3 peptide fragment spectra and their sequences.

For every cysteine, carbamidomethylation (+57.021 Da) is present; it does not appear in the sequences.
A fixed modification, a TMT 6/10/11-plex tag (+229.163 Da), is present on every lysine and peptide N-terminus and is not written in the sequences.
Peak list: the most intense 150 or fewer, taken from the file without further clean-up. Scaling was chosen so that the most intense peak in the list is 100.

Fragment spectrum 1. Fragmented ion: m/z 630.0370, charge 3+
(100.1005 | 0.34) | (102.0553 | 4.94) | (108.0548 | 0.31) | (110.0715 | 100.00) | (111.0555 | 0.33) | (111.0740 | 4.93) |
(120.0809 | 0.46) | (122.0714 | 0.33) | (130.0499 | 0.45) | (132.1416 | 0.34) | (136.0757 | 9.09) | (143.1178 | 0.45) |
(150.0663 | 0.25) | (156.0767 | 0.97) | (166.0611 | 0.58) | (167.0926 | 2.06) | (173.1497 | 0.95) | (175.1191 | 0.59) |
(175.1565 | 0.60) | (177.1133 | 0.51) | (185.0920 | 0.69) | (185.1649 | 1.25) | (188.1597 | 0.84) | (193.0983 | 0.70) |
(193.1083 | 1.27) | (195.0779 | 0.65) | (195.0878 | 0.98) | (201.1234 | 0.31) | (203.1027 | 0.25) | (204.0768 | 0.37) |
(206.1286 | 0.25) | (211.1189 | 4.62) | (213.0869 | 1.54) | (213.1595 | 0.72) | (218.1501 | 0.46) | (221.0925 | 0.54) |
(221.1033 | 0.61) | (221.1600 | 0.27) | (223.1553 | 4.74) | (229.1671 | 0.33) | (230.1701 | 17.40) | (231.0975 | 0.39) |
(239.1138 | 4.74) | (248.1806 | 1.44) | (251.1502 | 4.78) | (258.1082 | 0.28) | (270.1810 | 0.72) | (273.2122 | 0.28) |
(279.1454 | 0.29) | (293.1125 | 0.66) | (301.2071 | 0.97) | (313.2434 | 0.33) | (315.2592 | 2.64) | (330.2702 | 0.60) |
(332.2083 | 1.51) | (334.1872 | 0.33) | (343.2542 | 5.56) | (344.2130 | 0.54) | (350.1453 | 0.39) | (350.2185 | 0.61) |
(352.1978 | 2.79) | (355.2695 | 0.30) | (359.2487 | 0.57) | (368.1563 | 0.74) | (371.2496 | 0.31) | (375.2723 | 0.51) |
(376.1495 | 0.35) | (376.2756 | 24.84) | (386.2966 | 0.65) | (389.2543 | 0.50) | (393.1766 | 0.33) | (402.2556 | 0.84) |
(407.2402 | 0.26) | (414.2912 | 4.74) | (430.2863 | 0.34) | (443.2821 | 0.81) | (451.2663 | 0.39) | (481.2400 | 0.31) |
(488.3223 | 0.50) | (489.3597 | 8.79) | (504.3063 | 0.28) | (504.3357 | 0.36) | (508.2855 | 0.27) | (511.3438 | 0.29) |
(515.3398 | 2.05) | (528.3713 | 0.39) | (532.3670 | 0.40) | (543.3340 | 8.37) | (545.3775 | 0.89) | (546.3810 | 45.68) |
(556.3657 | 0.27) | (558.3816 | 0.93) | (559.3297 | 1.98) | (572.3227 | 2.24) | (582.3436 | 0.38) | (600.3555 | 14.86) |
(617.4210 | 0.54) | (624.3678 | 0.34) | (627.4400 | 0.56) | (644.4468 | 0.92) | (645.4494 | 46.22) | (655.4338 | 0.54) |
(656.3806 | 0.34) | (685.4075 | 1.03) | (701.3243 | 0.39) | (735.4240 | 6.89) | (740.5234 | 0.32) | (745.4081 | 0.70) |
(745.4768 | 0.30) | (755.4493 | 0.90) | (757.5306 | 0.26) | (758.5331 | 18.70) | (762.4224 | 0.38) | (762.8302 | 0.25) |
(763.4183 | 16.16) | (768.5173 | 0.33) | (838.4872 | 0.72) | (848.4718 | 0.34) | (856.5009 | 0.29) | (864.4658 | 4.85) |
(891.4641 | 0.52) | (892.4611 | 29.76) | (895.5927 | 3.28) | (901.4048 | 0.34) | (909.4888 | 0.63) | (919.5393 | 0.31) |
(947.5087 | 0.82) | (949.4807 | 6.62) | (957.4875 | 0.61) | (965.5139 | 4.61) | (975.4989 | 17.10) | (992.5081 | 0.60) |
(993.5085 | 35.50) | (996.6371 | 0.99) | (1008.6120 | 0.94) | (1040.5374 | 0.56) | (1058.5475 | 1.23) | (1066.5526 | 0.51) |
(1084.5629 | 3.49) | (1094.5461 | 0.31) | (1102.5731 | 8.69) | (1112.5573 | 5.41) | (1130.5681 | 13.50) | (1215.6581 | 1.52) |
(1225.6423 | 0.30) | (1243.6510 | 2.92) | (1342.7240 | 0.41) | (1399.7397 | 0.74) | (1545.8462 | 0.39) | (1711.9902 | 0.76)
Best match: LAEGYETHLVGIK - high
Fragment annotation:
m/z 376.2756: y1
m/z 489.3597: y2
m/z 546.3810: y3
m/z 645.4494: y4
m/z 758.5331: y5
m/z 895.5927: y6
m/z 996.6371: y7
m/z 1545.8462: y12
m/z 343.2542: b1
m/z 414.2912: b2
m/z 543.3340: b3
m/z 600.3555: b4
m/z 763.4183: b5
m/z 892.4611: b6
m/z 993.5085: b7
m/z 1130.5681: b8
m/z 1243.6510: b9
m/z 1342.7240: b10
m/z 1399.7397: b11
m/z 359.2487: y1-NH3
m/z 528.3713: y3-H2O
m/z 627.4400: y4-H2O
m/z 582.3436: b4-H2O
m/z 745.4081: b5-H2O
m/z 975.4989: b7-H2O
m/z 1112.5573: b8-H2O
m/z 1225.6423: b9-H2O
m/z 315.2592: a1
m/z 386.2966: a2
m/z 515.3398: a3
m/z 735.4240: a5
m/z 864.4658: a6
m/z 965.5139: a7
m/z 1102.5731: a8
m/z 1215.6581: a9
m/z 185.1649: internal-LV-CO
m/z 193.0983: internal-GY-CO
m/z 203.1027: internal-ET-CO
m/z 211.1189: internal-TH-CO
m/z 213.0869: internal-ET-H2O
m/z 213.1595: internal-LV
m/z 221.0925: internal-GY
m/z 221.1033: internal-TH-H2O
m/z 223.1553: internal-HL-CO
m/z 231.0975: internal-ET
m/z 239.1138: internal-TH
m/z 251.1502: internal-HL
m/z 258.1082: internal-AEG
m/z 270.1810: internal-LVG
m/z 293.1125: internal-YE
m/z 334.1872: internal-THL-H2O
m/z 350.1453: internal-ETH-H2O
m/z 350.2185: internal-HLV
m/z 352.1978: internal-THL
m/z 368.1563: internal-ETH
m/z 407.2402: internal-HLVG
m/z 451.2663: internal-THLV
m/z 481.2400: internal-ETHL
m/z 102.0553: immonium E
m/z 110.0715: immonium H
m/z 136.0757: immonium Y
m/z 230.1701: tag ion
m/z 111.0740: immonium H isotope

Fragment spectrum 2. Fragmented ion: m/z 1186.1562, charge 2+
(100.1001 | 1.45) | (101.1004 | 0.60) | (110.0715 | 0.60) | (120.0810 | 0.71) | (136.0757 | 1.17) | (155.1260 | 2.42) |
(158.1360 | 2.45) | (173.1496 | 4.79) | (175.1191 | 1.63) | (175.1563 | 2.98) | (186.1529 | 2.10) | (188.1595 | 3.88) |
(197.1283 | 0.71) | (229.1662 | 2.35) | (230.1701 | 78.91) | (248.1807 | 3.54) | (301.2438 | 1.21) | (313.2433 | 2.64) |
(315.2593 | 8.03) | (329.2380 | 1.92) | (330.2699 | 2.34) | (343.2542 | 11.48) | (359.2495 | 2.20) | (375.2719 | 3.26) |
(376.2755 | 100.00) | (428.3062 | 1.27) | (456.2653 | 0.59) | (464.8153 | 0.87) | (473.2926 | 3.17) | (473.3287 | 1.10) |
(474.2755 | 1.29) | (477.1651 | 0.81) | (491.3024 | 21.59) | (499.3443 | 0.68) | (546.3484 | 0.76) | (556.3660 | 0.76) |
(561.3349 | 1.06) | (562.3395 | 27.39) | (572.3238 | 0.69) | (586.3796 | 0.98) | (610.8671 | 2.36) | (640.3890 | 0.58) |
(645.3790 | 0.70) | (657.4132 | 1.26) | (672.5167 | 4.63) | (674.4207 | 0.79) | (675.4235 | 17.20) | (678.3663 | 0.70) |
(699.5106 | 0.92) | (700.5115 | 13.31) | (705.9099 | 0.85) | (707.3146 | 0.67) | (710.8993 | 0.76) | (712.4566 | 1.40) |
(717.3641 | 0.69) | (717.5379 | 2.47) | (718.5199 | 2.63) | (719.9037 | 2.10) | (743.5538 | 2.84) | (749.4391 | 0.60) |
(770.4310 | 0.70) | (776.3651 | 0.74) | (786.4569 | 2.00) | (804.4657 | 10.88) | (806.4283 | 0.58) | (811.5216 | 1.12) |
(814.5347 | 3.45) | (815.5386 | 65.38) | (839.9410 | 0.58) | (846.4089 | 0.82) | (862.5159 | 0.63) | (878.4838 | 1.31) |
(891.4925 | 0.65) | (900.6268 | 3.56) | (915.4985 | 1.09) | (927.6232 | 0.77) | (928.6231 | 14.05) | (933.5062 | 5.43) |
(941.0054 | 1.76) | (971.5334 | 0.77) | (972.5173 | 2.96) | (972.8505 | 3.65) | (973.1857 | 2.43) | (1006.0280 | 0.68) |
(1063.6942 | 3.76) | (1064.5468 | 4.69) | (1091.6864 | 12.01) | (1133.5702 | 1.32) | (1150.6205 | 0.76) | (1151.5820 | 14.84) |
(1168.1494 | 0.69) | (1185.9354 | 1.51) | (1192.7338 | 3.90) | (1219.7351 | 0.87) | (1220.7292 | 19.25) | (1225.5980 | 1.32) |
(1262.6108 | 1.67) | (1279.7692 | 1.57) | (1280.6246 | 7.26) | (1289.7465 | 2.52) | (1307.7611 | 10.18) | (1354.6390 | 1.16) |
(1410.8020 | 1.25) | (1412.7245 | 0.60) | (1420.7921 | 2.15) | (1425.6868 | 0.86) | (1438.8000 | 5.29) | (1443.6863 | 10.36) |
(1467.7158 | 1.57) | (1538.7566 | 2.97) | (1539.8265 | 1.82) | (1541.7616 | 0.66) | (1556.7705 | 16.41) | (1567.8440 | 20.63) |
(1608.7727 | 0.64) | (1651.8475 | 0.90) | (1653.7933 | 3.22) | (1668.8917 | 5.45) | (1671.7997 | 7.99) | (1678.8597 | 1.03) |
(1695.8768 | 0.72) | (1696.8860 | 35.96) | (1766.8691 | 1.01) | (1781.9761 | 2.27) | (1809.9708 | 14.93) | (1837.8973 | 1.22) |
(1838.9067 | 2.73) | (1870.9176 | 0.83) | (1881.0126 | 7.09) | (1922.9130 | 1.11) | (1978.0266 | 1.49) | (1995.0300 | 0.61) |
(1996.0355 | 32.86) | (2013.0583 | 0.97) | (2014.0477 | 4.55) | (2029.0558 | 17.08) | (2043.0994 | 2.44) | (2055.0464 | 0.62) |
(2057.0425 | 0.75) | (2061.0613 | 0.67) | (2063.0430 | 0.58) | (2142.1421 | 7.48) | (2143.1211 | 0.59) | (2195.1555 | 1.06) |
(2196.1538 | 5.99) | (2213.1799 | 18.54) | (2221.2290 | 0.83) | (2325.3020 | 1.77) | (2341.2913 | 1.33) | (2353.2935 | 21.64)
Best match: IKDIYESMEEIADK - high
Fragment annotation:
m/z 376.2755: y1
m/z 491.3024: y2
m/z 562.3395: y3
m/z 675.4235: y4
m/z 804.4657: y5
m/z 933.5062: y6
m/z 1064.5468: y7
m/z 1151.5820: y8
m/z 1280.6246: y9
m/z 1443.6863: y10
m/z 1556.7705: y11
m/z 1671.7997: y12
m/z 2029.0558: y13
m/z 343.2542: b1
m/z 700.5115: b2
m/z 815.5386: b3
m/z 928.6231: b4
m/z 1091.6864: b5
m/z 1220.7292: b6
m/z 1307.7611: b7
m/z 1438.8000: b8
m/z 719.9037: b8^2+
m/z 1567.8440: b9
m/z 1696.8860: b10
m/z 1809.9708: b11
m/z 1881.0126: b12
m/z 941.0054: b12^2+
m/z 1996.0355: b13
m/z 359.2495: y1-NH3
m/z 473.2926: y2-H2O
m/z 474.2755: y2-NH3
m/z 657.4132: y4-H2O
m/z 786.4569: y5-H2O
m/z 915.4985: y6-H2O
m/z 1133.5702: y8-H2O
m/z 1262.6108: y9-H2O
m/z 1425.6868: y10-H2O
m/z 1538.7566: y11-H2O
m/z 1653.7933: y12-H2O
m/z 1006.0280: y13-H2O^2+
m/z 1289.7465: b7-H2O
m/z 645.3790: b7-H2O^2+
m/z 1420.7921: b8-H2O
m/z 710.8993: b8-H2O^2+
m/z 839.9410: b10-H2O^2+
m/z 1978.0266: b13-H2O
m/z 315.2593: a1
m/z 672.5167: a2
m/z 900.6268: a4
m/z 1063.6942: a5
m/z 1192.7338: a6
m/z 1279.7692: a7
m/z 1410.8020: a8
m/z 1668.8917: a10
m/z 1781.9761: a11
m/z 477.1651: internal-ESME
m/z 586.3796: internal-KDI
m/z 749.4391: internal-KDIY
m/z 136.0757: immonium Y
m/z 230.1701: tag ion

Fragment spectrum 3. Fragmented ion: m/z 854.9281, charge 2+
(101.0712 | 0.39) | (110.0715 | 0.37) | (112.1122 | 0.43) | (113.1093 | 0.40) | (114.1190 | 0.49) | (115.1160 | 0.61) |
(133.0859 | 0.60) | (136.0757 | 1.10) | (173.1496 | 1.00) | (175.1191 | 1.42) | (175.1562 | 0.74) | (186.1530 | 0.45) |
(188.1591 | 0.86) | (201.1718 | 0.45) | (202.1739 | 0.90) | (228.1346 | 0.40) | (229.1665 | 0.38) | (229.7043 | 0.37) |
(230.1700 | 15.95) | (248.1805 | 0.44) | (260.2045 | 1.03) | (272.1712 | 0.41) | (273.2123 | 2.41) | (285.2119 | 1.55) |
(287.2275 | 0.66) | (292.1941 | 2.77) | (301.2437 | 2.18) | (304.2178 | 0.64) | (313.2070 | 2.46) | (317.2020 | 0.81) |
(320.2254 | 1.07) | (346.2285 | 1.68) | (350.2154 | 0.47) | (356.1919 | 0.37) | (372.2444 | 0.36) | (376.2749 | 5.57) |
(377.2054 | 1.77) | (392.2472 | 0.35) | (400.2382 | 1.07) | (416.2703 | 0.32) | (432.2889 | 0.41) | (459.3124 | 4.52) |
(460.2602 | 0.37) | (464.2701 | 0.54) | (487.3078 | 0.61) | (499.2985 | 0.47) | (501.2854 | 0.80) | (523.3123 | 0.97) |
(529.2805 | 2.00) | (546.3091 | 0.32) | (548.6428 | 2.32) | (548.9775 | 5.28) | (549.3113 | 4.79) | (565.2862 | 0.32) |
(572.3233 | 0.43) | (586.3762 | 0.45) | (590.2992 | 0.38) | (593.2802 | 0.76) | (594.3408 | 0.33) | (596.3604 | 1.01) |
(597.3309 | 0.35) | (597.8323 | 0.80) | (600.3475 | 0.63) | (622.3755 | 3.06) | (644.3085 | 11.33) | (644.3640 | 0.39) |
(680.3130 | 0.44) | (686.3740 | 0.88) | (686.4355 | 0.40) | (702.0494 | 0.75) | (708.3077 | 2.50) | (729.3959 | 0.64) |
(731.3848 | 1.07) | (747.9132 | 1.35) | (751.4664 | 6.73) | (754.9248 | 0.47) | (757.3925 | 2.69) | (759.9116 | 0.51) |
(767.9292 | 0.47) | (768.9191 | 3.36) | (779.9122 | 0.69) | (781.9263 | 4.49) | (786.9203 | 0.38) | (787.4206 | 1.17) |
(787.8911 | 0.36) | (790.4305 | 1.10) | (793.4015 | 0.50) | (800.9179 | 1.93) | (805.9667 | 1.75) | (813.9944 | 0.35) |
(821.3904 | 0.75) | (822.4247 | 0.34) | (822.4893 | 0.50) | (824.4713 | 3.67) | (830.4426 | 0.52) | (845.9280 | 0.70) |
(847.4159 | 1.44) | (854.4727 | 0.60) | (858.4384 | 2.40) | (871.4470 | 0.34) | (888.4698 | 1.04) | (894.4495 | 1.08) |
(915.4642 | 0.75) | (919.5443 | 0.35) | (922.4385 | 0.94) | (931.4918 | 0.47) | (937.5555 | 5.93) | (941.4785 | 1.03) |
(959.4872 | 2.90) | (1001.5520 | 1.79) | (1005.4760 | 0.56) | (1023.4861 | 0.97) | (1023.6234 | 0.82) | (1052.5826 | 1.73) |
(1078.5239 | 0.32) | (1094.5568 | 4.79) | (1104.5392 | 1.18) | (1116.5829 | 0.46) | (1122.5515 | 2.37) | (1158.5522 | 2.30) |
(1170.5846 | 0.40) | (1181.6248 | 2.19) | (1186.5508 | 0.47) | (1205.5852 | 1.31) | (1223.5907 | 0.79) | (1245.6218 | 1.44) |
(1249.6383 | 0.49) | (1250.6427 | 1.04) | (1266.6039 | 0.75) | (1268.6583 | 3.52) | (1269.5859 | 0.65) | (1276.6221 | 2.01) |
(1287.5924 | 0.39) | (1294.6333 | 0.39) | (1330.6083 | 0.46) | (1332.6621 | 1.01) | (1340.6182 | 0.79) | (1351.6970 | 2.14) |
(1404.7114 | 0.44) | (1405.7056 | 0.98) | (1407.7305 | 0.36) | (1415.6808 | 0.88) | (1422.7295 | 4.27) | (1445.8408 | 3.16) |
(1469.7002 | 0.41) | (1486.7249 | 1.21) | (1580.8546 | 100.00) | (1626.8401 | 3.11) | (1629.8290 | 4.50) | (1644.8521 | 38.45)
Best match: M[Oxidation]SEDLTTYM[Oxidation]K - fairly high
Fragment annotation:
m/z 376.2749: y1
m/z 523.3123: y2
m/z 686.3740: y3
m/z 787.4206: y4
m/z 888.4698: y5
m/z 1001.5520: y6
m/z 501.2854: y6^2+
m/z 1116.5829: y7
m/z 1245.6218: y8
m/z 1332.6621: y9
m/z 377.2054: b1
m/z 593.2802: b3
m/z 708.3077: b4
m/z 821.3904: b5
m/z 922.4385: b6
m/z 1023.4861: b7
m/z 1186.5508: b8
m/z 459.3124: y2-CH4SO
m/z 622.3755: y3-CH4SO
m/z 824.4713: y5-CH4SO
m/z 871.4470: y5-NH3
m/z 937.5555: y6-CH4SO
m/z 1052.5826: y7-CH4SO
m/z 1181.6248: y8-CH4SO
m/z 1268.6583: y9-CH4SO
m/z 400.2382: b2-CH4SO
m/z 529.2805: b3-CH4SO
m/z 644.3085: b4-CH4SO
m/z 757.3925: b5-CH4SO
m/z 858.4384: b6-CH4SO
m/z 959.4872: b7-CH4SO
m/z 1005.4760: b7-H2O
m/z 1122.5515: b8-CH4SO
m/z 1269.5859: b9-CH4SO
m/z 565.2862: a3
m/z 680.3130: a4
m/z 1158.5522: a8
m/z 845.9280: precursor-H2O^2+
m/z 136.0757: immonium Y
m/z 230.1700: tag ion

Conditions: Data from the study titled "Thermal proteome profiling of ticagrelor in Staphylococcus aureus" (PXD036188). Organism: Staphylococcus aureus. Proteins were cut into peptides with trypsin. Analysis was carried out on Q Exactive.